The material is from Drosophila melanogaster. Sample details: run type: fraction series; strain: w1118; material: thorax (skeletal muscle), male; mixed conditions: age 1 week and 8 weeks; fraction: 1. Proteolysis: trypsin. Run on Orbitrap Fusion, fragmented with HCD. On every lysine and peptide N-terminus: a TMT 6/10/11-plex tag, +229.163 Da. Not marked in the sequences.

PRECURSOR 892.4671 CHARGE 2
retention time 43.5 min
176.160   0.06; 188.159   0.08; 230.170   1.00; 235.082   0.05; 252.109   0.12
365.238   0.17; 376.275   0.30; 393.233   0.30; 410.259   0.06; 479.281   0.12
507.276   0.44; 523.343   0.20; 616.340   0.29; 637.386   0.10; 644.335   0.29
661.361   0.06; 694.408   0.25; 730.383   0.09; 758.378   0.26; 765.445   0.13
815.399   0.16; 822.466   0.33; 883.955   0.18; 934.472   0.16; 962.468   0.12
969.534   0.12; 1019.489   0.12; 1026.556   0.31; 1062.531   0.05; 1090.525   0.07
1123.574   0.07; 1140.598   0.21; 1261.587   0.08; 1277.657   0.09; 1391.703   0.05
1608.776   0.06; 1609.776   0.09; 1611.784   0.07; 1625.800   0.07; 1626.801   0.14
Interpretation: YNHNGFGAGNFK 0.99
Modified residues: only the fixed ones; Calculated mass: 1782.9207 Da; Precursor error: -0.6 ppm; Backbone bonds with an ion: 11 of 11; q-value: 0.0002; Organism: Drosophila melanogaster; Residues whose order the peaks leave open: none
Matched peaks:
* 230.170 = cleaved tag
* 252.109 = int NH
* 365.238 = a1
* 376.275 = y1
* 393.233 = b1
* 479.281 = a2
* 507.276 = b2
* 523.343 = y2
* 616.340 = a3
* 637.386 = y3
* 644.335 = b3
* 694.408 = y4
* 730.383 = a4
* 758.378 = b4
* 765.445 = y5
* 815.399 = b5
* 822.466 = y6
* 883.955 = p-NH3 2+
* 934.472 = a6
* 962.468 = b6
* 969.534 = y7
* 1019.489 = b7
* 1026.556 = y8
* 1062.531 = a8
* 1090.525 = b8
* 1123.574 = y9-NH3
* 1140.598 = y9
* 1261.587 = b10
* 1277.657 = y10
* 1391.703 = y11